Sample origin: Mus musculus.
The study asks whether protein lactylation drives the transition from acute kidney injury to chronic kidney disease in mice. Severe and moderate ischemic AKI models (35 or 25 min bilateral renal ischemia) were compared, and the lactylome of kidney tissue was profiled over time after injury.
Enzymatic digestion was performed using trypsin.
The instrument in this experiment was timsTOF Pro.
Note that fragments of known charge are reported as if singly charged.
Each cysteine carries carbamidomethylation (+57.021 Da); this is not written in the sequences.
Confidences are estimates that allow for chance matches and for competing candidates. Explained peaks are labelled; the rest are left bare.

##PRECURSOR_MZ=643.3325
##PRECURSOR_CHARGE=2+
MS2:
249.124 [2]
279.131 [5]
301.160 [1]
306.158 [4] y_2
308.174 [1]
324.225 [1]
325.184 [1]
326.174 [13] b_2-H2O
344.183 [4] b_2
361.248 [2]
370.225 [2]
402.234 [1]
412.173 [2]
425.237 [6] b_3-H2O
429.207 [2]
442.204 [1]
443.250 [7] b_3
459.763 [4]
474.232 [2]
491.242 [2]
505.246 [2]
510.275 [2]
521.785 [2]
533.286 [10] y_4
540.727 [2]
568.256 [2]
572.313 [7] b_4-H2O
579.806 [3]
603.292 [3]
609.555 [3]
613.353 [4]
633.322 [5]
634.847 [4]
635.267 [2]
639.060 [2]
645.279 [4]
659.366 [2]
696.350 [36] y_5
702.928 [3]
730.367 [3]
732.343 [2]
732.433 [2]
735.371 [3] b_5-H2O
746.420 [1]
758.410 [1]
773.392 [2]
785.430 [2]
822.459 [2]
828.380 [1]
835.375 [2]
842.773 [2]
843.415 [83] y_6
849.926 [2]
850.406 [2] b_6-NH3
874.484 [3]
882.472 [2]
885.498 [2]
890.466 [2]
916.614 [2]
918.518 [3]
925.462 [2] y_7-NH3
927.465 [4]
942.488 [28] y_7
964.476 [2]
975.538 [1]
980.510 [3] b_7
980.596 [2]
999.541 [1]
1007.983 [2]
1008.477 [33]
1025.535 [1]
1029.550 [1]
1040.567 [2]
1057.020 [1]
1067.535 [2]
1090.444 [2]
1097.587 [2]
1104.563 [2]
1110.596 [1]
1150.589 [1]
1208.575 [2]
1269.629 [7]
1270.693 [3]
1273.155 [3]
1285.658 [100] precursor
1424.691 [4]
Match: EK(hib)VFYNIMR
Est. probability: 90%
PTMs: hydroxyisobutyrylation on K2; Theoretical neutral mass: 1284.6536 Da; Precursor error: -2.5 ppm; Protein match: Epoxide hydrolase 1 (Ephx1, Q9D379); Position in protein: 287-295; Species: Mus musculus; Observed mass: 1284.650 Da; Order not fixed by the main ion series: E1-K2, N6-I7, M8-R9